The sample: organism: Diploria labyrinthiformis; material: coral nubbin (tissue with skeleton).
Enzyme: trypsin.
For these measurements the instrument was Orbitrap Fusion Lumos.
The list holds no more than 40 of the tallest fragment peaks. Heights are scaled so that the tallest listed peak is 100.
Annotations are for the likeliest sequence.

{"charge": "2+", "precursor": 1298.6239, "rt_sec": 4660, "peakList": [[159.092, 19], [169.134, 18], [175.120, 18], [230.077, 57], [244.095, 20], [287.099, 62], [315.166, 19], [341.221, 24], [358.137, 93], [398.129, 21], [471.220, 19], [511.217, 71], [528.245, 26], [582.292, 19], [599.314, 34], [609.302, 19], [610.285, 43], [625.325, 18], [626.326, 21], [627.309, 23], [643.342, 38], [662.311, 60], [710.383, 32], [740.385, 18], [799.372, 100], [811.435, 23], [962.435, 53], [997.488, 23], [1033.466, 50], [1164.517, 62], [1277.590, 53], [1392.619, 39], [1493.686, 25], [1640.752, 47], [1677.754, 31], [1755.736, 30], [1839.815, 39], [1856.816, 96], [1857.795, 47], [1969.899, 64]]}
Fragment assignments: 230.077 [b2]; 244.095 [DGA internal]; 287.099 [b3]; 315.166 [y3-18]; 341.221 [ALGV internal]; 358.137 [b4]; 471.220 [b5]; 511.217 [b6-17]; 528.245 [b6]; 599.314 [a7]; 609.302 [b7-18]; 610.285 [b7-17]; 627.309 [b7]; 662.311 [y7]; 740.385 [b8]; 799.372 [y8]; 962.435 [y9]; 1033.466 [y10]; 1164.517 [y11]; 1277.590 [y12]; 1392.619 [y13]; 1493.686 [y14]; 1640.752 [y15]; 1856.816 [y17]; 1969.899 [y18]
Proposed sequence: NDGALGVITDFTDIMAYHGNSAADK
Chance of being right: 90%
Modifications: none | Formula: C111H170N30O40S | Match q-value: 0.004